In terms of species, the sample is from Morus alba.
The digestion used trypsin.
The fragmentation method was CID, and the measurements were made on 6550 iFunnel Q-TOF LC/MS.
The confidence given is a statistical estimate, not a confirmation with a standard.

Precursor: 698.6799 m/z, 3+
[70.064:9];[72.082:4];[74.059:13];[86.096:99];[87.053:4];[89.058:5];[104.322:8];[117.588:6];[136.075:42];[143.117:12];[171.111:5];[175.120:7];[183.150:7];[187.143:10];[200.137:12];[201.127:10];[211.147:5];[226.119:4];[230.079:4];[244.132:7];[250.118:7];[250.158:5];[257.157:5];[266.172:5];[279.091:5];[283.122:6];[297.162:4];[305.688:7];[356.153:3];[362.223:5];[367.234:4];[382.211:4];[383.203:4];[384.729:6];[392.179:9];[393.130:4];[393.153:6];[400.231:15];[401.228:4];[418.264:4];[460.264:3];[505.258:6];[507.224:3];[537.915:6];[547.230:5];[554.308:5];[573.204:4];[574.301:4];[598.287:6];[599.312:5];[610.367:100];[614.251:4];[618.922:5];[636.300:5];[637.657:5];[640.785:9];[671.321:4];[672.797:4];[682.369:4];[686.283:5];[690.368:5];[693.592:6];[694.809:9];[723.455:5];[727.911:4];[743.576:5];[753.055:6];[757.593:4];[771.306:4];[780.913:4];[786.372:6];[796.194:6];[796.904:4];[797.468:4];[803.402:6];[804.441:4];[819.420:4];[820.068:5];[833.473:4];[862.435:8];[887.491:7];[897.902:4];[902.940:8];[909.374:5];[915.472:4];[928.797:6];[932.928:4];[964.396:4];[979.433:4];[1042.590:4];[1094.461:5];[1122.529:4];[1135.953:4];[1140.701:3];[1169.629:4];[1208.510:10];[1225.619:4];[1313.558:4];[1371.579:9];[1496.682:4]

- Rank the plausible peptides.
  IYDLMDEVDNYIPIPQR (near certain, 99%)

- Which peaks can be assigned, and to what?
  m/z 175.120: y1 +R
m/z 400.231: y3 +PQ
m/z 257.157: y4++ +I
m/z 610.367: y5 +P
m/z 305.688: y5++
m/z 723.455: y6 +I
m/z 362.223: y6++
m/z 392.179: b3 +IYD
m/z 505.258: b4 +L
m/z 636.300: b5 +M
m/z 979.433: b8 +DEV
m/z 1094.461: b9 +D
m/z 1208.510: b10 +N
m/z 1371.579: b11 +Y
m/z 383.203: y3-NH3
m/z 599.312: y10-NH3++
m/z 786.372: y13-H2O++
m/z 226.119: int(PQ)
m/z 70.064: imm(P)
m/z 72.082: imm(V)
m/z 86.096: imm(L/I)
m/z 136.075: imm(Y)

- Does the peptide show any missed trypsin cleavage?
  Zero.

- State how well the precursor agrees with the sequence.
  That is an error of +1.9 ppm, since the calculated m/z is 698.6786.